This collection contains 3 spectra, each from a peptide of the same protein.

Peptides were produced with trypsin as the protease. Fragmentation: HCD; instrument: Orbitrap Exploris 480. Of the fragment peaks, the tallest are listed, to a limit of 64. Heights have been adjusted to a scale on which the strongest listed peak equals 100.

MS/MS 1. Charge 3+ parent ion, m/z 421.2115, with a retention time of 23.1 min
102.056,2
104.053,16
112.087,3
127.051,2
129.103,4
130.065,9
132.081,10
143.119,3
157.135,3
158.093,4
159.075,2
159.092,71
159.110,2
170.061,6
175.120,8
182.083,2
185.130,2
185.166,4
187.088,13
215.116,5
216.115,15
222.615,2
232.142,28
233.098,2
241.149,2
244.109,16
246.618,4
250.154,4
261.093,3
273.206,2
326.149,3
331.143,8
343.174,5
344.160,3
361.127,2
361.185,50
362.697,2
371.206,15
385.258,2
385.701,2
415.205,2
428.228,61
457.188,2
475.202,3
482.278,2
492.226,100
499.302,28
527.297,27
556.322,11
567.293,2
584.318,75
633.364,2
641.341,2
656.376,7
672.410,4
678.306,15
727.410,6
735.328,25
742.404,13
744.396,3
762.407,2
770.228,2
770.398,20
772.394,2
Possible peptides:
  RVDGVGWMEGR (high)
Annotated peaks: 492.226 y4, 584.318 b6, 159.092 imm. W, 428.228 b4, 361.185 y3, 499.302 a5, 232.142 y2, 527.297 b5, 735.328 y6, 770.398 b7, 244.109 int(GW), 104.053 imm. M, 216.115 int(GW-CO), 371.206 b3, 678.306 y5, 742.404 a7, 556.322 a6, 175.120 y1, 331.143 y5-NH3^2, 343.174 y3-H2O, 215.116 y2-NH3, 158.093 y1-NH3, 246.618 y4^2, 475.202 y4-NH3, 261.093 int(ME), 112.087 imm. R-NH3, 344.160 y3-NH3, 567.293 b6-NH3, 415.205 prec-H2O^3, 233.098 int(ME-CO), 102.056 imm. E, 385.701 b7^2

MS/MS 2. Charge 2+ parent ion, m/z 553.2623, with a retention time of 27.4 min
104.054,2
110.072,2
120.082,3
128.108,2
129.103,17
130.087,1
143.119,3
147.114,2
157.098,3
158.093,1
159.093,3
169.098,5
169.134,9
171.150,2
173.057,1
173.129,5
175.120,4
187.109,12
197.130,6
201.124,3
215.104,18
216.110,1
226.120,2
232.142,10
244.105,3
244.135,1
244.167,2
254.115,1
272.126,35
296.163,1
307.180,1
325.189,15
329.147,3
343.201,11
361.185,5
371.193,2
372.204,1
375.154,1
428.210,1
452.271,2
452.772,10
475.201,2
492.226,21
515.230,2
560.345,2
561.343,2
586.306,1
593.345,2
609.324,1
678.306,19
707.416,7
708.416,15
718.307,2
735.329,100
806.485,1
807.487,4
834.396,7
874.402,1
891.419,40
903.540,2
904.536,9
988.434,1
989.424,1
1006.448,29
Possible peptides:
  VDGVGWMEGR (high)
Annotated peaks: 735.329 y6, 891.419 y8, 272.126 b3, 1006.448 y9, 492.226 y4, 678.306 y5, 215.104 b2, 129.103 int(GV-CO), 187.109 a2, 343.201 a4, 232.142 y2, 834.396 y7, 361.185 y3, 175.120 y1, 329.147 int(DGVG), 157.098 int(GV), 159.093 imm. W, 371.193 b4, 718.307 y6-NH3, 104.054 imm. M, 475.201 y4-NH3, 989.424 y9-NH3, 254.115 b3-H2O, 375.154 int(GWM), 158.093 y1-NH3, 988.434 y9-H2O, 173.057 int(DG)
Probably mixed in: VTPVFAASALK (2+), giving 147.114 y1, 201.124 b2, 560.345 y6, 707.416 y7, 806.485 y8, 903.540 y9

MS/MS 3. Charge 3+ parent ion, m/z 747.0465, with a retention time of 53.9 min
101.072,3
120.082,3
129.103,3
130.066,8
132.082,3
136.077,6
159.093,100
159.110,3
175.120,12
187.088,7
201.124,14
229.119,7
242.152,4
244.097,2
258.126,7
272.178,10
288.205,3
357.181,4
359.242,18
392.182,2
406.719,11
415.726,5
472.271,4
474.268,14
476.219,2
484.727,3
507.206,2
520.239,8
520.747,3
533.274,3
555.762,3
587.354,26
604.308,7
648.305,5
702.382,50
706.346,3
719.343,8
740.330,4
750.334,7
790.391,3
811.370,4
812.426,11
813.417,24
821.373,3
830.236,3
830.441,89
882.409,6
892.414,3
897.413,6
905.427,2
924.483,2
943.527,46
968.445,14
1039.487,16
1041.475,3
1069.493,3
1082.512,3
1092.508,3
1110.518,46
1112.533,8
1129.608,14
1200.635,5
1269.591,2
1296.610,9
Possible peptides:
  DLYDKDFAAAWIQDLDALR (high)
Annotated peaks: 159.093 imm. W, 830.441 y7, 702.382 y6, 943.527 y8, 1110.518 b10, 587.354 y5, 813.417 y7-NH3, 359.242 y3, 1039.487 b9, 474.268 y4, 968.445 b8, 1129.608 y9, 201.124 a2, 175.120 y1, 812.426 y7-H2O, 406.719 y7-H2O^2, 1296.610 b11, 520.239 b9^2, 750.334 b6, 258.126 int(AW), 229.119 b2, 136.077 imm. Y, 897.413 b7, 1200.635 y10, 415.726 y7^2, 472.271 y8^2, 242.152 int(IQ), 357.181 int(IQD), 120.082 imm. F, 1092.508 b10-H2O, 288.205 y2, 484.727 b8^2, 555.762 b10^2, 101.072 imm. Q, 507.206 b4, 476.219 b8-NH3^2, 924.483 y16^2, 392.182 b3

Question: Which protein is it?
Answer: Thiosulfate reductase (C3Y92_16355, A0A4P6HN92, Solidesulfovibrio carbinolicus).

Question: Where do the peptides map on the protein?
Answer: DLYDKDFAAAWIQDLDALR (234-252), RVDGVGWMEGR (353-363), VDGVGWMEGR (354-363).

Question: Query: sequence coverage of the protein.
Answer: Residues covered: 30; residues in the protein: 695; coverage: 4%.